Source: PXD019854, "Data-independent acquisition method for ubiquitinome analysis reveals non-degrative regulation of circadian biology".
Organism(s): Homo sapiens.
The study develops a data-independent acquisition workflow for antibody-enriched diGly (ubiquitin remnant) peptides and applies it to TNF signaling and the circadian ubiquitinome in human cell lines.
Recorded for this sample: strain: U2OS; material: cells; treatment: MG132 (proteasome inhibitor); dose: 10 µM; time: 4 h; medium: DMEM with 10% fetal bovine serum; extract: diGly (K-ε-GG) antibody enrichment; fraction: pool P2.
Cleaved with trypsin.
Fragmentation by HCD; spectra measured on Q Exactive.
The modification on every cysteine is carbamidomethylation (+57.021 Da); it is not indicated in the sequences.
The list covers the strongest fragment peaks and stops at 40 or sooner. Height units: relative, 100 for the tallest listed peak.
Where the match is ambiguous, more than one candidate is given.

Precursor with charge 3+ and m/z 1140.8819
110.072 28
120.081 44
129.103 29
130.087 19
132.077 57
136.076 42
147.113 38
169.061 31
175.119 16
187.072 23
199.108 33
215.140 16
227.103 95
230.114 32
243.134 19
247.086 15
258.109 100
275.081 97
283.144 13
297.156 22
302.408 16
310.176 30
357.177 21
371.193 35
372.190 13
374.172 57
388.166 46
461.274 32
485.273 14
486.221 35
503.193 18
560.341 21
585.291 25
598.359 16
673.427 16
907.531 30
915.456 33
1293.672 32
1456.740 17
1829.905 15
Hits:
  NCLDGATDFK[GG]ELIPEFYGDDVSFLVNSLK (prob. 90%)
Backbone bonds with an ion: 11 of 28; Protein: Protein FAN (NSMAF, Q92636); Residues: 434-462; Observed mass: 3419.624 Da
Fragment matches: {"imm F": 120.081, "y1-18": 129.103, "y1-17": 130.087, "imm Y": 136.076, "y1": 147.113, "GAT internal": 230.114, "a2": 247.086, "b2": 275.081, "LDGA internal": 357.177, "PEF internal": 374.172, "b3": 388.166, "y4": 461.274, "K[GG]EL internal": 485.273, "b4": 503.193, "y5": 560.341, "K[GG]ELI internal": 598.359, "y6": 673.427, "y8": 907.531, "y16^2": 915.456, "y12": 1293.672, "y13": 1456.740, "y16": 1829.905}